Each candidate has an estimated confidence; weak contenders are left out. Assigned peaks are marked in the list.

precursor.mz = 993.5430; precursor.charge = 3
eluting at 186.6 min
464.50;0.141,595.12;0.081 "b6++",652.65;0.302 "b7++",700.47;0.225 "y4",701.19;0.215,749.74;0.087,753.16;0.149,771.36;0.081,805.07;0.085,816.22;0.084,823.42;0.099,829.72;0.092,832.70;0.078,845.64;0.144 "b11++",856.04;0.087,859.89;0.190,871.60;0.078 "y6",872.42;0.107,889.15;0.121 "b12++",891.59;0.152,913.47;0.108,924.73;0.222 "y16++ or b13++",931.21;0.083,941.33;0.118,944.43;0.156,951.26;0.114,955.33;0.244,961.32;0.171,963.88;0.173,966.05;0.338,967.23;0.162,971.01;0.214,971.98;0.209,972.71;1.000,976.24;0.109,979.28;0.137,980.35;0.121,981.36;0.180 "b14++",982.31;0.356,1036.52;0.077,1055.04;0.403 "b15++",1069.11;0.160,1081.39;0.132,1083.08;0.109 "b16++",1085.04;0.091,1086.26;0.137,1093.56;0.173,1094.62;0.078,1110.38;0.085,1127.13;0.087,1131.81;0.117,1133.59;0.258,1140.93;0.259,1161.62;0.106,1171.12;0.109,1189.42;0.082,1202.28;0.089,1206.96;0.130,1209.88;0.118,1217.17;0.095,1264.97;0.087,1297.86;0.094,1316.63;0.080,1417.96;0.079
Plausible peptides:
1. [TMT6plex]-YFSK[TMT6plex]FGDLSSVSAIM[Oxidation]GNPQVK[TMT6plex] (confidence 99%)
Mods: a TMT 6/10/11-plex tag on the N-terminus, a TMT 6/10/11-plex tag on K4, oxidation on M15 and a TMT 6/10/11-plex tag on K21
Formula: C127[13C]12H219N28[15N]3O38S
Calculated mass: 2977.6192 Da
Intensity explained: 19%
Bond coverage: 8 of 20
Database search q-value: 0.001
Neutral mass: 2977.607 Da
Residues whose order the peaks leave open: Y1-G6, L8-V11, A13-I14, P18-K21

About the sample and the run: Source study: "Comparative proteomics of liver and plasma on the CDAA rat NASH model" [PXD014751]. Sampled organism(s): Rattus norvegicus. Conditions of this sample: strain: Han Wistar (RjHan:WI); time: 12 weeks on diet; diet: CDAA and CSAA animals mixed in one TMT plex. Digest: trypsin. The measurements used Orbitrap Fusion Lumos as the mass spectrometer and CID for fragmentation. Fragment m/z values are accurate only to about 0.5.